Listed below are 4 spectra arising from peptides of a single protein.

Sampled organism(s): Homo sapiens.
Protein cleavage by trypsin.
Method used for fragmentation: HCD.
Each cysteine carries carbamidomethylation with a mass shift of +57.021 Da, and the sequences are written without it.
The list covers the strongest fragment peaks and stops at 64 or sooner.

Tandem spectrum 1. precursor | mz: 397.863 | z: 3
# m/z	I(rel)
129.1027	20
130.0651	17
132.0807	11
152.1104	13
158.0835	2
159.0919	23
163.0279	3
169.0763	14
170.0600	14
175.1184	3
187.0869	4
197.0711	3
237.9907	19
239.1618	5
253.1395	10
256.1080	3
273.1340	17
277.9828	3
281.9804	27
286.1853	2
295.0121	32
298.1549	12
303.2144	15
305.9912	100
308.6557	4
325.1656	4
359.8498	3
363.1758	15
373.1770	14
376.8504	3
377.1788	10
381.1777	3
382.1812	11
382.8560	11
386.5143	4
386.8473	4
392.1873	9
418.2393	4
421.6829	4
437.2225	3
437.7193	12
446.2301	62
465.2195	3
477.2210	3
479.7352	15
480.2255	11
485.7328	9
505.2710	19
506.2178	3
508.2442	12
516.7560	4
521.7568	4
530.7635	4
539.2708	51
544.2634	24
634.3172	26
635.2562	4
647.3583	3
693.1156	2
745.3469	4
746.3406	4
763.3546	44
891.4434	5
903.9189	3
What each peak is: 303.2144: y2, 152.1104: y2^2+, 418.2393: y3, 505.2710: y4, 253.1395: y4^2+, 634.3172: y5, 763.3546: y6, 382.1812: y6^2+, 891.4434: y7, 446.2301: y7^2+, 539.2708: y8^2+, 359.8498: y8^3+, 129.1027: y1-H2O, 286.1853: y2-NH3, 308.6557: y5-H2O^2+, 745.3469: y6-H2O, 746.3406: y6-NH3, 373.1770: y6-H2O^2+, 437.2225: y7-H2O^2+, 437.7193: y7-NH3^2+, 273.1340: a2, 392.1873: prec-NH3^3+, 159.0919: imm W
Peptide call: NWKEESDRK (almost certain)

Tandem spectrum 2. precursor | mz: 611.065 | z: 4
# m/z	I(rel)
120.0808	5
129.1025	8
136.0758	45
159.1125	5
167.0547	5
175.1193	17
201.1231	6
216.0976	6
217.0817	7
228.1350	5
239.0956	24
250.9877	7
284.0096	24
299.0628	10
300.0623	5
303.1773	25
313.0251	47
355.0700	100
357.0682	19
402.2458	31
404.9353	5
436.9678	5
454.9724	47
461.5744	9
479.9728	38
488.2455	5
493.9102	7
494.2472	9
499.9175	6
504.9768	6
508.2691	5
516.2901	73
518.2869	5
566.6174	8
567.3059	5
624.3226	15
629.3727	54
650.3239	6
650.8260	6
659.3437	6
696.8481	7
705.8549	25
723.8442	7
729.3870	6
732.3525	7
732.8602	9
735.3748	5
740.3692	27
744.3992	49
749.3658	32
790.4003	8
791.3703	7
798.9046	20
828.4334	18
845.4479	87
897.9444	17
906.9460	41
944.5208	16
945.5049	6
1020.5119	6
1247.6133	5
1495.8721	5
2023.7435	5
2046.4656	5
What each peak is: 175.1193: y1, 303.1773: y2, 402.2458: y3, 516.2901: y4, 629.3727: y5, 744.3992: y6, 845.4479: y7, 944.5208: y8, 791.3703: b6, 567.3059: b9^2+, 624.3226: b10^2+, 705.8549: b11^2+, 749.3658: b12^2+, 499.9175: b12^3+, 798.9046: b13^2+, 566.6174: b14^3+, 906.9460: b15^2+, 1020.5119: b17^2+, 508.2691: b8-NH3^2+, 696.8481: b11-H2O^2+, 740.3692: b12-H2O^2+, 790.4003: b13-NH3^2+, 897.9444: b15-H2O^2+, 201.1231: int(VT), 216.0976: int(TN), 217.0817: int(TD), 228.1350: int(LN), 120.0808: imm F, 136.0758: imm Y
Peptide call: KRDDFEKLTNYSVTDLNVQR (almost certain)

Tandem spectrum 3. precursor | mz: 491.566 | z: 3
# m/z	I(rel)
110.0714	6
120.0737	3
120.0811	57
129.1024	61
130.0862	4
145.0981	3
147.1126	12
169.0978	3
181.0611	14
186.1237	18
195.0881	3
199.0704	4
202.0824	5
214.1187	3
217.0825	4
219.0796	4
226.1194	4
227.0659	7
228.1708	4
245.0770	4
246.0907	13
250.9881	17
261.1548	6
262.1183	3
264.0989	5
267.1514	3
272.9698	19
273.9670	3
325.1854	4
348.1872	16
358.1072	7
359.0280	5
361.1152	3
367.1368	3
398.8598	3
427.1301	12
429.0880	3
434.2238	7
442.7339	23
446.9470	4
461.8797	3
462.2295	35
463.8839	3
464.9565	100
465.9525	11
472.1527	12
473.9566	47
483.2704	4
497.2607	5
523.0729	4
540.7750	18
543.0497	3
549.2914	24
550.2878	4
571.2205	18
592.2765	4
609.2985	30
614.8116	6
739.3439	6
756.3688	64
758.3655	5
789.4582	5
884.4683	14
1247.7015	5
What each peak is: 147.1126: y1, 261.1548: y2, 348.1872: y3, 462.2295: y4, 609.2985: y5, 756.3688: y6, 884.4683: y7, 442.7339: y7^2+, 549.2914: y9^2+, 614.8116: y10^2+, 245.0770: b2, 129.1024: y1-H2O, 130.0862: y1-NH3, 592.2765: y5-NH3, 739.3439: y6-NH3, 434.2238: y7-NH3^2+, 483.2704: y8-H2O^2+, 540.7750: y9-NH3^2+, 227.0659: b2-H2O, 358.1072: b3-H2O, 472.1527: b4-H2O, 571.2205: b5-H2O, 217.0825: a2, 186.1237: int(NV-CO), 202.0824: int(NS), 214.1187: int(NV), 228.1708: int(VK), 246.0907: int(MN), 262.1183: int(FN), 361.1152: int(DMN), 120.0811: imm F
Peptide call: EDMNVKFFNSNK (almost certain)

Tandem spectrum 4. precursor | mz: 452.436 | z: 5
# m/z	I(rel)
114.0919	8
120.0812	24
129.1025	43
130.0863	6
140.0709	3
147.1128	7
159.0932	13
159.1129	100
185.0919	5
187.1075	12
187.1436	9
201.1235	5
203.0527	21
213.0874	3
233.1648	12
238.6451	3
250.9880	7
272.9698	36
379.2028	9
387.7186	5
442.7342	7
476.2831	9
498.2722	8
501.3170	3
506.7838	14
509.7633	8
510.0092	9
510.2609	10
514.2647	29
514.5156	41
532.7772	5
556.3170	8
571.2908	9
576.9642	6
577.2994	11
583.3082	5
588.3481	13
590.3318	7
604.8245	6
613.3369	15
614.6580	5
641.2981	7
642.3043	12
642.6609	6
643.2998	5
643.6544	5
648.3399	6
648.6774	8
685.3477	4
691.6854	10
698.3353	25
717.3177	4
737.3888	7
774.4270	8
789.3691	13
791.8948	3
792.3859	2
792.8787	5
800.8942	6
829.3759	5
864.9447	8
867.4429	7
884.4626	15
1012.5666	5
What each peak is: 147.1128: y1, 476.2831: y4, 238.6451: y4^2+, 590.3318: y5, 737.3888: y6, 884.4626: y7, 442.7342: y7^2+, 1012.5666: y8, 506.7838: y8^2+, 556.3170: y9^2+, 613.3369: y10^2+, 800.8942: y13^2+, 864.9447: y14^2+, 576.9642: y14^3+, 614.6580: y15^3+, 648.3399: y16^3+, 187.1075: b2, 129.1025: y1-H2O, 130.0863: y1-NH3, 867.4429: y7-NH3, 498.2722: y8-NH3^2+, 604.8245: y10-NH3^2+, 791.8948: y13-H2O^2+, 792.3859: y13-NH3^2+, 159.1129: a2, 120.0812: imm F, 577.2994: y14^3+ isotope, 648.6774: y16^3+ isotope
Peptide call: SVETIKEDMNVKFFNSNKK (almost certain)

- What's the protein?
  Interferon gamma (IFNG, P01579).

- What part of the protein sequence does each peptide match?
  NWKEESDRK (58-66), SVETIKEDMNVKFFNSNKK (92-110), EDMNVKFFNSNK (98-109), KRDDFEKLTNYSVTDLNVQR (111-130).

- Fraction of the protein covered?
  The sequence coverage is 48 of 166 residues, equal to 29%.